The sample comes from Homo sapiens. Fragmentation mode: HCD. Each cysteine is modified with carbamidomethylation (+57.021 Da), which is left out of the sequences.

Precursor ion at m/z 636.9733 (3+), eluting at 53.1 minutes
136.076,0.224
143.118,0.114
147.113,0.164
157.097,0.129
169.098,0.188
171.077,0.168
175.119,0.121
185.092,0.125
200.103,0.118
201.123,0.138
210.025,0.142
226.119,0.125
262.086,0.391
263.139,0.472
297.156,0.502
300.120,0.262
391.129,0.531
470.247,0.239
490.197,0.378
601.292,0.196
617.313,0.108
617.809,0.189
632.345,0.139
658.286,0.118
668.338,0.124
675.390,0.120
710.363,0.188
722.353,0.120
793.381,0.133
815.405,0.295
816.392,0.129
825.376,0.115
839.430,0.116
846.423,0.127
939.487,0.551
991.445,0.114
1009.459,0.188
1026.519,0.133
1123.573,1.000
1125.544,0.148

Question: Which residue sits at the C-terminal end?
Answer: Residue: lysine (K).

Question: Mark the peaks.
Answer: 147.113 y1 +K; 601.292 y4 +HWM; 939.487 y7 +PQI; 470.247 y7++; 1026.519 y8 +S; 1123.573 y9 +P; 710.363 y12++ +PAQ; 262.086 b2 +TC; 391.129 b3 +E; 490.197 b4 +V; 658.286 b6 +PA; 816.392 b14++; 617.313 y10-H2O++; 617.809 y10-NH3++; 157.097 int(PS-CO); 169.098 int(PA); 185.092 int(PS); 200.103 int(AQ); 226.119 int(QP); 297.156 int(PAQ); 793.381 int(PQIHWM)

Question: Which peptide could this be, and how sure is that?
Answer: TCEVPAQPSPQIHWMK
ID confidence: confident